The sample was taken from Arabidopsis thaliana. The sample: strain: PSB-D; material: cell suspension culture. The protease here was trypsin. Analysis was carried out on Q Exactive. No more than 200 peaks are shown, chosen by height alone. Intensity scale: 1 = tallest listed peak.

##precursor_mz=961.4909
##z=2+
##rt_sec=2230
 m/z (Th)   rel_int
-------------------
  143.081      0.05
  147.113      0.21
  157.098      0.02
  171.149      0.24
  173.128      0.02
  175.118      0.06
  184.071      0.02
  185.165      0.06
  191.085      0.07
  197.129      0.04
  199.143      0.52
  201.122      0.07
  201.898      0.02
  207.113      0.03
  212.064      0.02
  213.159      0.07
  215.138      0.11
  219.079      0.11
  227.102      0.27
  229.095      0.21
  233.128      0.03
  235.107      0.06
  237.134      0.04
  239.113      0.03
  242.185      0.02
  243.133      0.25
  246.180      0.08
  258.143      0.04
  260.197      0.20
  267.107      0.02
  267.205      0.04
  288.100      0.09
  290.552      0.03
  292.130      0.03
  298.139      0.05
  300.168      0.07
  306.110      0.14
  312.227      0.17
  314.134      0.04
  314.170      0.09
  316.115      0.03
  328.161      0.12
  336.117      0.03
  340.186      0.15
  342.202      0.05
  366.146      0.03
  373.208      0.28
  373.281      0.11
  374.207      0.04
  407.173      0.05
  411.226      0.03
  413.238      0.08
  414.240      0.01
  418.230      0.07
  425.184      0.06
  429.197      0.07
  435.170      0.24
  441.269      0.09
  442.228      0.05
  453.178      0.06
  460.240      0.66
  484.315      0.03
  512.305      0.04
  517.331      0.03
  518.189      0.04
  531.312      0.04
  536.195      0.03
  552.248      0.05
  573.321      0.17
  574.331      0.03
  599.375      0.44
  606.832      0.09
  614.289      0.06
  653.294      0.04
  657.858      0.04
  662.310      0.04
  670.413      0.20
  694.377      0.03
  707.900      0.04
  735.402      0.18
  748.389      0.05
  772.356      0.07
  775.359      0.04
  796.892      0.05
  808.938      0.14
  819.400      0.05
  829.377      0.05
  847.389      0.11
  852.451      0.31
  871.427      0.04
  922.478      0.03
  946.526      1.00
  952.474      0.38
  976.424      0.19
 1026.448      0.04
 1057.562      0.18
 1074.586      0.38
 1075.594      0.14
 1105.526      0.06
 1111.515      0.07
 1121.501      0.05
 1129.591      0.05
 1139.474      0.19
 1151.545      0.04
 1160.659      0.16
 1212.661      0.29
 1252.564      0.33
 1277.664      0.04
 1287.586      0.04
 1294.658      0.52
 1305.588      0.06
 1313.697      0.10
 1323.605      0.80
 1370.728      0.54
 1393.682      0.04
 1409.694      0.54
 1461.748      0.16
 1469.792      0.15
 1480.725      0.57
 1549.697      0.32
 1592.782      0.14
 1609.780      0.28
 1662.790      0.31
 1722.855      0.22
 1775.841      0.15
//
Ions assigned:
ion	m/z
y1+ +K	147.113
y2+ +I	260.197
y3+ +I	373.281
y5+ +PE	599.375
y6+ +A	670.413
y10+	1212.661
y10++	606.832
y11+ +T	1313.697
y12+ +G	1370.728
y13+ +V	1469.792
y13++	735.402
y14++ +F	808.938
y15++ +S	852.451
b2+ +SM	219.079
b3+ +S	306.110
b4+ +F	453.178
b5+ +V	552.248
b9+	976.424
b10+ +Y	1139.474
b11+ +L	1252.564
b12+ +A	1323.605
b12++	662.310
b14+ +PE	1549.697
b14++	775.359
b15+ +I	1662.790
y2-H2O+	242.185
y4-H2O+	484.315
b3-H2O+	288.100
b4-H2O+	435.170
b12-H2O+	1305.588
b12-H2O++	653.294
a2+	191.085
a4+	425.184
parent-H2O++	952.474
int(VG)	157.098
int(SF-CO)	207.113
int(EI-CO)	215.138
int(PE)	227.102
int(SF)	235.107
int(TH)	239.113
int(EI)	243.133
int(VGT)	258.143
int(HE)	267.107
int(APE)	298.139
int(PEI)	340.186
int(MSF)	366.146
int(LAPE)	411.226
ID: SMSFVGTHEYLAPEIIK (almost certain)
Calculated mass: 1920.9655 Da
Matched intensity: 45%
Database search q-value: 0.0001
Precursor neutral mass: 1920.967 Da
Order taken from the database: S1-M2, H8-E9, P13-E14